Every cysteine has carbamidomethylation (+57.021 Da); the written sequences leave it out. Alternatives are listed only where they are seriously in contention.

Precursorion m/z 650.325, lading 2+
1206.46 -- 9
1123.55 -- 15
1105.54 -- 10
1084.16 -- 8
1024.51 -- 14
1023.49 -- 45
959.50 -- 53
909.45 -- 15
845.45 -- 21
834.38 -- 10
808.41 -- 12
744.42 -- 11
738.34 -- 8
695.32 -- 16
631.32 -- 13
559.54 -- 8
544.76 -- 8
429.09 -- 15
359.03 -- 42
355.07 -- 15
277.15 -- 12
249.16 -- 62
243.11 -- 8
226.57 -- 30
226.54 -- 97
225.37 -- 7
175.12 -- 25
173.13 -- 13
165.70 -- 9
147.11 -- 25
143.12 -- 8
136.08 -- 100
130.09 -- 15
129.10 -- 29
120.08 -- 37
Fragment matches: y1 +R (175.12), y5 (695.32), y6 +L (808.41), y7 +T (909.45), y8 +N (1023.49), b2 +IY (277.15), y7-CH4SO (845.45), y8-CH4SO (959.50), a2 (249.16), imm(Y) (136.08)
Likeliest peptide: IYNTLM[Oxidation]ELMR
Confidence in the match: leaning
Could also be: IYNTLMELM[Oxidation]R - doubtful
From protein: Probable threonine--tRNA ligase, cytoplasmic (FOMPIDRAFT_1026618, S8F2H6)

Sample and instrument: Sample organism: Fomitopsis pinicola. The protease used was trypsin. Acquired on Orbitrap Exploris 480.